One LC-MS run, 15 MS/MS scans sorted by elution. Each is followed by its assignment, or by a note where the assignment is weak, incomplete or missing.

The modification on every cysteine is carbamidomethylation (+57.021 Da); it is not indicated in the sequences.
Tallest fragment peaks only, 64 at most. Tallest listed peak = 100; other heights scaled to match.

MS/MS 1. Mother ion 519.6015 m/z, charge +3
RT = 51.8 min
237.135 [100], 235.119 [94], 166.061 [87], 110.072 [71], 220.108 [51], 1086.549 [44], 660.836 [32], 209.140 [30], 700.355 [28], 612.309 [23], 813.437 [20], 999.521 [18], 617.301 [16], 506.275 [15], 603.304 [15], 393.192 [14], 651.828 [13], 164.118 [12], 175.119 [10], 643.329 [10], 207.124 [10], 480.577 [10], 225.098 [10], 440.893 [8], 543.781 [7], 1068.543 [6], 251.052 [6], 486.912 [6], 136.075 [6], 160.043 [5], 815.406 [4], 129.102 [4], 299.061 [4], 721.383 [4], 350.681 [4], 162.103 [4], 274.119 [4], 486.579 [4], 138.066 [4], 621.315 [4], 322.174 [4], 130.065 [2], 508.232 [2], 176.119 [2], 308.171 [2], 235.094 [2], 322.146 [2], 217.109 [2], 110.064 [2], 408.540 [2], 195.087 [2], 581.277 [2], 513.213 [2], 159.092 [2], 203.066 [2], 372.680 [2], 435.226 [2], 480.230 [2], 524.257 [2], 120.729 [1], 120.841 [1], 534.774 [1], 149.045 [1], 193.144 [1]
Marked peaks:
110.06: b2-18(2+)
110.07: Imm-H
159.09: Imm-W
175.12: y1
195.09: int. GH
207.12: int. HP-28
209.14: a2
225.10: int. HS
235.12: int. HP
237.14: b2
274.12: int. SW
308.17: int. LGH
322.17: y5(2+)
350.68: y6(2+)
372.68: b6(2+)
393.19: y3
408.54: y10(3+)
440.89: y11(3+)
486.58: y12(3+)
486.91: y12(3+) iso1
506.28: y4
508.23: int. PHSW
534.77: y9-18(2+)
543.78: y9(2+)
603.30: y10-18(2+)
612.31: y10(2+)
621.32: int. PHSWL
643.33: y5
651.83: y11-18(2+)
660.84: y11(2+)
700.36: y6
813.44: y7
999.52: y8
1068.54: y9-18
1086.55: y9
Candidate: VHPHSWLGHISMR
Chance of being right: 0.99
Alternative assignments: none
Theoretical neutral mass: 1555.7830 Da
Explained intensity: 72%
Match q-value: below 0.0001
Precursor neutral mass: 1555.783 Da

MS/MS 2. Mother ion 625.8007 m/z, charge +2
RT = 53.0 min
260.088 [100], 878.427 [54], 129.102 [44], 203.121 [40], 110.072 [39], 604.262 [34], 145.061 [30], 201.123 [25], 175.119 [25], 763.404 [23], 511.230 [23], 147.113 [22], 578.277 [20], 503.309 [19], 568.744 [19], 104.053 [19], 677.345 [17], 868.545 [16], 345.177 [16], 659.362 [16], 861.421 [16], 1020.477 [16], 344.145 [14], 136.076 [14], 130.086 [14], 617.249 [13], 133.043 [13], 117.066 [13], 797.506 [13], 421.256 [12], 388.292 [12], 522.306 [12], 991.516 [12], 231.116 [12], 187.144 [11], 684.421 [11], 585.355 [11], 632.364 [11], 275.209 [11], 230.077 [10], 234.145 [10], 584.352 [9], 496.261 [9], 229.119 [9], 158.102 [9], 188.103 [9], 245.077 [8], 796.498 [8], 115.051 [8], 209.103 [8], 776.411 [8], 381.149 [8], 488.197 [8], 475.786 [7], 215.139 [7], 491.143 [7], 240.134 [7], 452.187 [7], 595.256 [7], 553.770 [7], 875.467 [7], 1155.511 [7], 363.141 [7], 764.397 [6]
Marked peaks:
104.05: Imm-M
117.07: a2
129.10: y1-18
130.09: y1-17
145.06: b2
147.11: y1
260.09: b3
275.21: y2
344.15: int. DID
388.29: y3
488.20: b5
491.14: int. DMED
496.26: y8(2+)
553.77: y9(2+)
632.36: y5
763.40: y6
878.43: y7
991.52: y8
Candidate: SGDIDMEDLKK
Chance of being right: 0.99
Alternative assignments: none
Theoretical neutral mass: 1249.5860 Da
Explained intensity: 39%
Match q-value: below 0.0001
Precursor neutral mass: 1249.587 Da

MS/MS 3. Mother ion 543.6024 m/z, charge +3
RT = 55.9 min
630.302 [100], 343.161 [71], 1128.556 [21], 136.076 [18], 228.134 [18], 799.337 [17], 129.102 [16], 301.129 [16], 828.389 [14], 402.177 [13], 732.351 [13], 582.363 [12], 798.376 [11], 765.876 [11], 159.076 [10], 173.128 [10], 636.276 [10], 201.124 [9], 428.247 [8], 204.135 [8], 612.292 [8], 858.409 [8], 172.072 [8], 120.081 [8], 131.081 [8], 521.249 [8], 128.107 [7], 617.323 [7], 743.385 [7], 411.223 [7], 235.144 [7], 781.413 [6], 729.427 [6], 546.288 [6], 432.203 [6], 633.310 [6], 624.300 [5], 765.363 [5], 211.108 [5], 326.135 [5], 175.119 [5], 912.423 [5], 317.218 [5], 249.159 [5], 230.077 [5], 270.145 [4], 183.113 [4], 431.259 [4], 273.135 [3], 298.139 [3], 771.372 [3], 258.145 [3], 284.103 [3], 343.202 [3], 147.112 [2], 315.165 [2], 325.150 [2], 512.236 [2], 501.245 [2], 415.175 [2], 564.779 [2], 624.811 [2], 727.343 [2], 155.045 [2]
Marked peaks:
129.10: y1-18
136.08: Imm-Y
147.11: y1
173.13: a2
183.11: b2-18
201.12: b2
204.14: y2
298.14: int. PEA
317.22: y3
343.16: int. DNL
402.18: int. TYH
431.26: y4
501.25: b4
512.24: int. PEAVD
546.29: y5
564.78: y11(2+)
617.32: y6
624.30: y12-18(2+)
633.31: y12(2+)
727.34: b6
732.35: y7
765.36: y14(2+)
798.38: b7
1128.56: y11
Candidate: VTYHPEAVDADNLGK
Chance of being right: 0.99
Alternative assignments: none
Theoretical neutral mass: 1627.7842 Da
Explained intensity: 40%
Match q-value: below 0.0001
Precursor neutral mass: 1627.785 Da

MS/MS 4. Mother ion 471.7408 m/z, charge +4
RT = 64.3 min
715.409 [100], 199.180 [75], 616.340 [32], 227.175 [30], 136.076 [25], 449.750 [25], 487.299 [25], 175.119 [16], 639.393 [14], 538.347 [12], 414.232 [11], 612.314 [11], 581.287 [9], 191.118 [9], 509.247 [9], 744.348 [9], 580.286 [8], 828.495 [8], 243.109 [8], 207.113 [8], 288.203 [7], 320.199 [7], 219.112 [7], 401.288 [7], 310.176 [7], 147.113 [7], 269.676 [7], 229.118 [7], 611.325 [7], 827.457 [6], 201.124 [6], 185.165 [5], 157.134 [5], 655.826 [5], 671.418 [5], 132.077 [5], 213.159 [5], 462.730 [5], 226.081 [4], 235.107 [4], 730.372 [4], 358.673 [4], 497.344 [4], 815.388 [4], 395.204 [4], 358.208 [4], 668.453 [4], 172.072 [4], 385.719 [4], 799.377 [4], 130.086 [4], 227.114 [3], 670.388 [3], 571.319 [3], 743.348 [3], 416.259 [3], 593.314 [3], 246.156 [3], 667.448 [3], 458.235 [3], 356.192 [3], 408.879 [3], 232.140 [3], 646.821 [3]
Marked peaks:
130.09: y1-17
136.08: Imm-Y
147.11: y1
226.08: b2-17
243.11: b2
310.18: y2
356.19: b3
612.31: y10(2+)
646.82: y11-18(2+)
655.83: y11(2+)
Candidate: NQLAFSPNDHTVHIYK
Chance of being right: 0.90
Alternative assignments: none
Theoretical neutral mass: 1882.9326 Da
Explained intensity: 12%
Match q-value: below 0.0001
Precursor neutral mass: 1882.934 Da

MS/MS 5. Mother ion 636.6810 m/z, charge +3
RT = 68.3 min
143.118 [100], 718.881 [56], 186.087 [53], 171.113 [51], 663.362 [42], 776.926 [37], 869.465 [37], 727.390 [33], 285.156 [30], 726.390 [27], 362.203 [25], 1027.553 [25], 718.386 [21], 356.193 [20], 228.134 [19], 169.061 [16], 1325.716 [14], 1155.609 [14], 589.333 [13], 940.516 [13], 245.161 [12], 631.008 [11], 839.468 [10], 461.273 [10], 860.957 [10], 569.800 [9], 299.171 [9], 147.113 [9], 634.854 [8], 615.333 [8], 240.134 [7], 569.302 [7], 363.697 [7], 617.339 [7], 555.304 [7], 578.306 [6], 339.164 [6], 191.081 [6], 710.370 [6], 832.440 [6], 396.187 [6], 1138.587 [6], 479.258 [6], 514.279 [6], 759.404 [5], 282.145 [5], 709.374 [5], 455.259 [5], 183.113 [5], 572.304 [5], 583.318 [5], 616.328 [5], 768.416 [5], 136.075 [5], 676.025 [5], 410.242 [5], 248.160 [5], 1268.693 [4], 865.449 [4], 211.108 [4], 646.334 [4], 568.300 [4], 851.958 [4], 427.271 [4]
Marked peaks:
143.12: a2
147.11: y1
171.11: b2
186.09: int. GQ
228.13: b3
248.16: y2
285.16: int. VGQ
299.17: int. QGL
339.16: b4-17
356.19: b4
362.20: y4
363.70: y7(2+)
455.26: b5
461.27: y5
514.28: y10(2+)
569.30: y11-18(2+)
569.80: y11-17(2+)
572.30: y6-17
578.31: y11(2+)
583.32: b6
589.33: y6
631.01: precursor-17(3+)
634.85: y12(2+)
663.36: y13(2+)
718.39: y14-18(2+)
718.88: y14-17(2+)
726.39: y7
727.39: y14(2+)
768.42: y15-17(2+)
776.93: y15(2+)
832.44: y16-17(2+)
839.47: y8
860.96: y17-17(2+)
869.47: y17(2+)
940.52: y9
1027.55: y10
1138.59: y11-17
1155.61: y11
1268.69: y12
1325.72: y13
Candidate: AVGQVQGLQSTLHQVGGTK
Chance of being right: 0.99
Alternative assignments: none
Theoretical neutral mass: 1907.0225 Da
Explained intensity: 84%
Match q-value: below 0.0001
Precursor neutral mass: 1907.021 Da

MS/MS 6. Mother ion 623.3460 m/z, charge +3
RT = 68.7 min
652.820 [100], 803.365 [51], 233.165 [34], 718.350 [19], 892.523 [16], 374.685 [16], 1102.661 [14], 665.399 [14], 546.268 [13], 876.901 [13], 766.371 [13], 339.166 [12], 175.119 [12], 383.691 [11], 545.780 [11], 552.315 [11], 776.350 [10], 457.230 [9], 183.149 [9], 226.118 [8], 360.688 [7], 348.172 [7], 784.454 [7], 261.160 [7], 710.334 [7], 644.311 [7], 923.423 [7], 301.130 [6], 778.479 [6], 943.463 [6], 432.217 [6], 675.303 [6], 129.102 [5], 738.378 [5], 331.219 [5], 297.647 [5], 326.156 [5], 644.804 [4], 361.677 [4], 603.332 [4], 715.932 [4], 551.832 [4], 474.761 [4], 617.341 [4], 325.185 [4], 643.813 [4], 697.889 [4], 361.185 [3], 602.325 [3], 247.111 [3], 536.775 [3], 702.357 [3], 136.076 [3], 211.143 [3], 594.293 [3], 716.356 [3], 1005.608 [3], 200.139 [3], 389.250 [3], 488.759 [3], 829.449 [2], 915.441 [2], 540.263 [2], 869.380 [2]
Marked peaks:
136.08: Imm-Y
175.12: y1
297.65: b4(2+)
325.19: int. PIN
339.17: b5-18(2+)
348.17: b5(2+)
374.69: b6-18(2+)
383.69: b6(2+)
389.25: y3
432.22: b7(2+)
457.23: b3
488.76: b8(2+)
536.78: b9-18(2+)
545.78: b9(2+)
551.83: y9(2+)
552.32: y4
594.29: b4
602.33: b10(2+)
617.34: precursor-18(3+)
665.40: y5
697.89: y12-17(2+)
738.38: a6
766.37: b6
778.48: y6
892.52: y7
1005.61: y8
1102.66: y9
Candidate: RYHHTAPINLLYTLR
Chance of being right: 0.99
Alternative assignments: none
Theoretical neutral mass: 1867.0217 Da
Explained intensity: 35%
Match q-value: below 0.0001
Precursor neutral mass: 1867.016 Da

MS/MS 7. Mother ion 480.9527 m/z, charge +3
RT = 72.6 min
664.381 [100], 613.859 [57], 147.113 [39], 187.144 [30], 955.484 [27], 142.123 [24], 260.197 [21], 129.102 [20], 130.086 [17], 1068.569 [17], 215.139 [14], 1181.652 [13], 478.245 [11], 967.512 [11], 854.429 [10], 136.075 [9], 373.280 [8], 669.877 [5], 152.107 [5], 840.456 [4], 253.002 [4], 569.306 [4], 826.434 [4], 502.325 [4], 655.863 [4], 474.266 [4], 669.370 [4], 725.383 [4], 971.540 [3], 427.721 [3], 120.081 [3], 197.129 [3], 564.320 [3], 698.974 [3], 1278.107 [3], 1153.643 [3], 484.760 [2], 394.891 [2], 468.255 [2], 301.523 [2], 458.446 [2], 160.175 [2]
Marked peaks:
129.10: y1-18
130.09: y1-17
147.11: y1
187.14: y3(2+)
197.13: b2-18
215.14: b2
260.20: y2
373.28: y3
468.26: int. VRPD
502.33: y4
564.32: y10(2+)
613.86: y11(2+)
655.86: y12-17(2+)
664.38: y12(2+)
840.46: b8
971.54: y9
1068.57: b10
1181.65: b11
Candidate: ITVRPDASVELIK
Chance of being right: 0.99
Alternative assignments: none
Theoretical neutral mass: 1439.8348 Da
Explained intensity: 71%
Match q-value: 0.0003
Precursor neutral mass: 1439.836 Da

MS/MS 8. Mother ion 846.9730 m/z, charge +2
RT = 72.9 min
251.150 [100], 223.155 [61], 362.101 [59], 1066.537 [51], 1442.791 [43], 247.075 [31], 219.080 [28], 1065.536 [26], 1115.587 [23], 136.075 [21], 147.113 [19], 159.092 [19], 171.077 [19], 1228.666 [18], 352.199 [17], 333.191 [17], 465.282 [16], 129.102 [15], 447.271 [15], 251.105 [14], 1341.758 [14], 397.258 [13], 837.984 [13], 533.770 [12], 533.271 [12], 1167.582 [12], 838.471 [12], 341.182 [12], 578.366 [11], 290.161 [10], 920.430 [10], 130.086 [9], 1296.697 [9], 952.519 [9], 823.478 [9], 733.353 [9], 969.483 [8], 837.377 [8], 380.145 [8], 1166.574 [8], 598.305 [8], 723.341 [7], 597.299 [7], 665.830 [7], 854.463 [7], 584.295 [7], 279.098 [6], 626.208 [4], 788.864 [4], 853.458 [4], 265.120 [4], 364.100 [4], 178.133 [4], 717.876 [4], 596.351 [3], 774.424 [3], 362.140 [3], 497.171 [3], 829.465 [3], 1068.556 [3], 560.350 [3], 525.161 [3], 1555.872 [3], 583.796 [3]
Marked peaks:
129.10: y1-18
130.09: y1-17
136.08: Imm-Y
147.11: y1
223.16: a2
251.15: b2
352.20: b3
397.26: y3
447.27: b4-18
465.28: b4
560.35: b5-18
578.37: b5
596.35: y5
823.48: y7
952.52: y8
1115.59: y9
1228.67: y10
1296.70: b11
1341.76: y11
1442.79: y12
1555.87: y13
Candidate: HLTIIYEINAQHLK
Chance of being right: 0.99
Alternative assignments: none
Theoretical neutral mass: 1691.9359 Da
Explained intensity: 47%
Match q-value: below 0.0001
Precursor neutral mass: 1691.931 Da

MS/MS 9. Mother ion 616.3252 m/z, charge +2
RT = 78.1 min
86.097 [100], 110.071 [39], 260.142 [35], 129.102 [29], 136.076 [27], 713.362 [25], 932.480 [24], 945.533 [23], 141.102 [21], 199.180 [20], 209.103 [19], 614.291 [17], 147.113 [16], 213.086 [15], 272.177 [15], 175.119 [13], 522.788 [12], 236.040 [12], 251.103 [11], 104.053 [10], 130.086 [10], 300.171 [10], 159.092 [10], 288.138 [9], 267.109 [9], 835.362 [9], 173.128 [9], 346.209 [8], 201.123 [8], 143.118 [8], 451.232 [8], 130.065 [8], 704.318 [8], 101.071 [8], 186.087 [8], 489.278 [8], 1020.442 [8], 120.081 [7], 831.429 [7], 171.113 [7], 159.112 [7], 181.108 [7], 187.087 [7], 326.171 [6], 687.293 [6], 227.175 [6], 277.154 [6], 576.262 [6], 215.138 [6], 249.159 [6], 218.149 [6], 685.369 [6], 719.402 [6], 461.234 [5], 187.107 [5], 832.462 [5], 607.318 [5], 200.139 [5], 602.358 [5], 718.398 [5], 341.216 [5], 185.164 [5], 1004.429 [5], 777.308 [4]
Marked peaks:
86.10: Imm-L/I
110.07: Imm-H
120.08: Imm-F
129.10: y1-18
130.09: y1-17
147.11: y1
181.11: a2
209.10: b2
607.32: precursor-18(2+)
Candidate: HAIFCLLTEK
Chance of being right: 0.55
Alternative assignments: LWTGGLDNTVR (0.15)
Precursor neutral mass: 1230.636 Da

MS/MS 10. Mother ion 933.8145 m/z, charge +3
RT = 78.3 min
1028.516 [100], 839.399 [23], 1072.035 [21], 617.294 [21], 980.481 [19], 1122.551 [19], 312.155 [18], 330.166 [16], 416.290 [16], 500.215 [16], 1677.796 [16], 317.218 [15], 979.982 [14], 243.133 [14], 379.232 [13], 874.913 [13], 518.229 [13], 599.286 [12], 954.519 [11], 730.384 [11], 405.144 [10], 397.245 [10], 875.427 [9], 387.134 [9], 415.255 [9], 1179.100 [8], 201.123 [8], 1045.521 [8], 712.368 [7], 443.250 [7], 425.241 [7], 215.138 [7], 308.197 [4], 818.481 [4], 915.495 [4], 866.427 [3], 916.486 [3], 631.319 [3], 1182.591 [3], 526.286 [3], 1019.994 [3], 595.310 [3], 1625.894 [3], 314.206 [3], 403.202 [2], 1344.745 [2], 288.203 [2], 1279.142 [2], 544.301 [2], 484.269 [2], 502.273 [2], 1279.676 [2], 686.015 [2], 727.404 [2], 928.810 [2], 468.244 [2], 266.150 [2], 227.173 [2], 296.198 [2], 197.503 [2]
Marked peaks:
201.12: int. SL
215.14: a2
227.17: int. LL
243.13: b2
288.20: y2
296.20: int. SLL-18
308.20: int. PPI
312.16: b3-18
314.21: int. SLL
330.17: b3
379.23: int. PPIA
415.26: a4
425.24: b4-18
443.25: b4
839.40: y15(2+)
874.91: y16(2+)
979.98: y18(2+)
980.48: y18(2+) iso1
1019.99: y19-17(2+)
1028.52: y19(2+)
1045.52: y9
1072.04: y20(2+)
1122.55: y21(2+)
1179.10: y22(2+)
1182.59: y10
1279.14: y24(2+)
1677.80: y15
Candidate: LESLLTSPPIAPSSSHHSANVQEELR
Chance of being right: 0.90
Alternative assignments: none
Theoretical neutral mass: 2798.4199 Da
Explained intensity: 63%
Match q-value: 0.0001
Precursor neutral mass: 2798.422 Da

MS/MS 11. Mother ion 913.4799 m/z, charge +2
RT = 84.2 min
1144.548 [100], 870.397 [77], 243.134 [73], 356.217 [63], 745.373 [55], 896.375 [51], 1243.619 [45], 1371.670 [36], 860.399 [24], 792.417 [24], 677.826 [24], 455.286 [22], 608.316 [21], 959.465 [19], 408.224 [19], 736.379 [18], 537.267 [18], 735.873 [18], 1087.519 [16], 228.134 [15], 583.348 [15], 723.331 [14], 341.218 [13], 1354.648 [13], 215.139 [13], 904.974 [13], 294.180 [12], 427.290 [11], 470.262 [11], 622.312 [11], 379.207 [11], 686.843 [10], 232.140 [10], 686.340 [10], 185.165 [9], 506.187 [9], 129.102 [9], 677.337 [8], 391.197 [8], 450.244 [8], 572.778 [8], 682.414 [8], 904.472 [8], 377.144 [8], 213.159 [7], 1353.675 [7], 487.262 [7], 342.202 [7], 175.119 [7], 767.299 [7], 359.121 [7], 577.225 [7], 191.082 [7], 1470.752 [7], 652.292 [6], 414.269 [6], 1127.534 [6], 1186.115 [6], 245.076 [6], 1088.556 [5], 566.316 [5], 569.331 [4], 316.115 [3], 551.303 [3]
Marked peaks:
175.12: y1
185.17: int. LV-28
213.16: int. LV
215.14: a2
228.13: int. VQ
232.14: y2
243.13: b2
341.22: int. LVQ
342.20: int. ELV
356.22: b3
379.21: y3
427.29: a4
450.24: y4
455.29: b4
470.26: int. ELVQ
566.32: b5-17
572.78: y11(2+)
583.35: b5
608.32: y6
622.31: y12(2+)
677.34: y13-18(2+)
677.83: y13-17(2+)
682.41: b6
686.34: y13(2+)
686.84: y13(2+) iso1
735.87: y14(2+)
736.38: y14(2+) iso1
745.37: y7
792.42: y15(2+)
860.40: y8
904.47: precursor-18(2+)
904.97: precursor-17(2+)
959.47: y9
1087.52: y10
1127.53: y11-17
1144.55: y11
1243.62: y12
1353.68: y13-18
1354.65: y13-17
1371.67: y13
1470.75: y14
Candidate: LELVQVGQVDHGTAFGR
Chance of being right: 0.99
Alternative assignments: none
Theoretical neutral mass: 1824.9482 Da
Explained intensity: 73%
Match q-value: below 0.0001
Precursor neutral mass: 1824.945 Da

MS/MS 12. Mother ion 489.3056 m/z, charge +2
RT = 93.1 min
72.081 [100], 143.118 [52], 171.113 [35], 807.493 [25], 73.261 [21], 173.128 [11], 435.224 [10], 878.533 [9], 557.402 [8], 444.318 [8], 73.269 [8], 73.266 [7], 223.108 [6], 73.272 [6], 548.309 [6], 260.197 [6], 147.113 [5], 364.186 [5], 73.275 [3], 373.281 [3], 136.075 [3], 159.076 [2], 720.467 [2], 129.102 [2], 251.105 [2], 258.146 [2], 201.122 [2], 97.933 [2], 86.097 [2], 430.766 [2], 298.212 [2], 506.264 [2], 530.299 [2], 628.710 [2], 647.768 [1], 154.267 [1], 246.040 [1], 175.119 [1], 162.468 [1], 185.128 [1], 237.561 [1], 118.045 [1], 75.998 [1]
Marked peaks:
72.08: Imm-V
86.10: Imm-L/I
129.10: y1-18
136.08: Imm-Y
143.12: a2
147.11: y1
159.08: int. AS
171.11: b2
185.13: int. LA
223.11: int. SY-28
251.11: int. SY
258.15: b3
260.20: y2
298.21: int. LAL
364.19: int. SYL
373.28: y3
430.77: y8-18(2+)
435.22: int. ASYL
444.32: y4
557.40: y5
720.47: y6
807.49: y7
878.53: y8
Candidate: VASYLALLK
Chance of being right: 0.99
Alternative assignments: none
Theoretical neutral mass: 976.5957 Da
Explained intensity: 78%
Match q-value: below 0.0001
Precursor neutral mass: 976.597 Da

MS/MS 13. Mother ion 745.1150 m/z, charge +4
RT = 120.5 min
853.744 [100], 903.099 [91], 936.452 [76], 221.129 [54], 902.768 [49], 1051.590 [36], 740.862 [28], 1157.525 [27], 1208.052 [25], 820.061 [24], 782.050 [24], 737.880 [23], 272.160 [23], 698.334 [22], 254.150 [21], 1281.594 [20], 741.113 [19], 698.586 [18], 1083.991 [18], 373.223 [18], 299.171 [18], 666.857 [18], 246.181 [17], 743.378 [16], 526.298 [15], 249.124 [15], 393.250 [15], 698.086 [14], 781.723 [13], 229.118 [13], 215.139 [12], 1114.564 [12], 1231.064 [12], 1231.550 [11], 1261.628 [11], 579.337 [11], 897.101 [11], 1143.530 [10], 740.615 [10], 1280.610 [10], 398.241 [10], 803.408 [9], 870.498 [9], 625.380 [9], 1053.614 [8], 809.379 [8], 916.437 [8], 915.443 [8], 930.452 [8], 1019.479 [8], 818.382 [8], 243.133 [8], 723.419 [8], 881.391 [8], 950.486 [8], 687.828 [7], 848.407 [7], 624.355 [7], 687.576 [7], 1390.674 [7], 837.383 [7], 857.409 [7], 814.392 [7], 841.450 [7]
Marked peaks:
246.18: y2
254.15: b3-18
272.16: b3
393.25: y3
687.83: b12(2+)
737.88: y11(2+)
740.62: precursor-18(4+)
740.86: precursor-17(4+)
741.11: precursor-17(4+) iso1
743.38: y17(3+)
781.72: y18(3+)
820.06: y19(3+)
853.74: y20(3+)
902.77: y21(3+)
903.10: y21(3+) iso1
915.44: y14(2+)
936.45: y22(3+)
1114.56: y17(2+)
Candidate: GLTFTDDLERPEEQRFNMLYEFVK
Chance of being right: 0.90
Alternative assignments: none
Theoretical neutral mass: 2976.4328 Da
Explained intensity: 47%
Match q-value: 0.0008
Precursor neutral mass: 2976.431 Da

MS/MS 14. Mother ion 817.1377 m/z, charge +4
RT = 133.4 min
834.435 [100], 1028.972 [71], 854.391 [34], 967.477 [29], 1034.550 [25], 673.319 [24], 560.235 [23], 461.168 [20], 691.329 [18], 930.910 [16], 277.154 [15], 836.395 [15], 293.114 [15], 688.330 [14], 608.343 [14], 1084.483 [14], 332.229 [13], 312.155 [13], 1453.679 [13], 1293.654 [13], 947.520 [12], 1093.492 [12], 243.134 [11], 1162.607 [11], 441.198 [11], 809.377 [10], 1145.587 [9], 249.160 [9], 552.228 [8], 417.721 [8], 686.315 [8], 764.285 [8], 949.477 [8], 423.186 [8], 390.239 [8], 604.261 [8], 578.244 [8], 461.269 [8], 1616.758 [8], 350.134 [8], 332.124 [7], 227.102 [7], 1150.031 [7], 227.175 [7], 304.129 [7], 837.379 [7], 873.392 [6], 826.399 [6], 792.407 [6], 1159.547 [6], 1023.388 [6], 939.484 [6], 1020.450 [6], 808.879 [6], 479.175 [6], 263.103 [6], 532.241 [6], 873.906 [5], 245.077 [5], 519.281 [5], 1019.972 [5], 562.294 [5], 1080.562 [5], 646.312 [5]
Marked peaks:
227.10: int. EP
227.18: int. LI
243.13: int. IE
245.08: int. DE
249.16: int. LY-28
277.15: int. LY
293.11: int. YE
312.16: int. PVD
332.12: b3-18
332.23: y3
350.13: b3
390.24: int. LYL
417.72: y7(2+)
441.20: int. EPVD
461.17: b4-18
461.27: y4
479.18: b4
519.28: int. YLIE
560.24: b5-18
578.24: b5
604.26: int. PVDEY
608.34: y5
673.32: b6-18
686.32: y17(3+)
688.33: int. PEFEGK
691.33: b6
808.88: y13(2+)
809.38: y13(2+) iso1
826.40: a7
834.44: y7
854.39: b7
873.39: y14(2+)
930.91: y15(2+)
939.48: a8
947.52: y8
967.48: b8
1019.97: y17-18(2+)
1020.45: y17-17(2+)
1028.97: y17(2+)
1034.55: y9
1080.56: b9
1084.48: y18-18(2+)
1093.49: y18(2+)
1145.59: y10-17
1150.03: y19(2+)
1162.61: y10
1293.65: y11
1453.68: y12
1616.76: y13
Candidate: EGYEVLYLIEPVDEYCMQSLPEFEGKK
Chance of being right: 0.99
Alternative assignments: none
Theoretical neutral mass: 3264.5247 Da
Explained intensity: 87%
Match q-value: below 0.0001
Precursor neutral mass: 3264.522 Da

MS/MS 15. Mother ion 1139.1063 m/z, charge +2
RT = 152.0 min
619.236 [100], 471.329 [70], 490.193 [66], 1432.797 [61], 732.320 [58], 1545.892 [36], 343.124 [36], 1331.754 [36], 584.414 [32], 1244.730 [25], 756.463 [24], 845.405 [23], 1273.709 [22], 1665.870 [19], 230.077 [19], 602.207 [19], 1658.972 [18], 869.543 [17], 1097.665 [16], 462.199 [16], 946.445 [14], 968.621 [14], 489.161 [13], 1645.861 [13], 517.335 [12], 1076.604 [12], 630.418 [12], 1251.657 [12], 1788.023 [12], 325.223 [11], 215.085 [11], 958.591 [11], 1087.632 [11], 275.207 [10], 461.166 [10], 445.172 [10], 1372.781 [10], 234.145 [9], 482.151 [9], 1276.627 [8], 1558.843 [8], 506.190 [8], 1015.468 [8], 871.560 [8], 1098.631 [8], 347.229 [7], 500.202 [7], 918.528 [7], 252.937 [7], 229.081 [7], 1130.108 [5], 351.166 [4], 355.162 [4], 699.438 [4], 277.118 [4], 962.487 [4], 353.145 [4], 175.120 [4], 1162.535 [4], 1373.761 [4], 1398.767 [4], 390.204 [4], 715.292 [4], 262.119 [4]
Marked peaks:
229.08: b2
230.08: int. DN
262.12: int. NF
275.21: y2
277.12: int. FE
325.22: int. PVK
343.12: b3
390.20: int. FEL
462.20: a4
471.33: y4
490.19: b4
506.19: int. DNFE
584.41: y5
602.21: b5-17
619.24: b5
699.44: y6
715.29: b6-17
732.32: b6
756.46: y7
845.41: b7
869.54: y8
946.45: b8
968.62: y9
1015.47: b9-18
1097.67: y10
1130.11: precursor-18(2+)
1162.54: b10-18
1244.73: y11
1331.75: y12
1432.80: y13
1545.89: y14
1658.97: y15
1788.02: y16
Candidate: [+42.0106]-ADNFELLTSFEVLGDIPVKK
Chance of being right: 0.99
Alternative assignments: none
Theoretical neutral mass: 2276.1940 Da
Explained intensity: 73%
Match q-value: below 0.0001
Precursor neutral mass: 2276.198 Da

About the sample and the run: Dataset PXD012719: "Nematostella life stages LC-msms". Organism(s): Nematostella vectensis. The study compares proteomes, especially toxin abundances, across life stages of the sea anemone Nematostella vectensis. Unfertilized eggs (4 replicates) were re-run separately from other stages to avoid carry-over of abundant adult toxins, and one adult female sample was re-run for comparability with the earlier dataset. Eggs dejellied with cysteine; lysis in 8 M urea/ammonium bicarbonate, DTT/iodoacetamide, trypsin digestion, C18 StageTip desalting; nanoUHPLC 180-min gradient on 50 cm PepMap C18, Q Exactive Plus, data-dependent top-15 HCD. Digestion enzyme: trypsin. Fragmentation by HCD.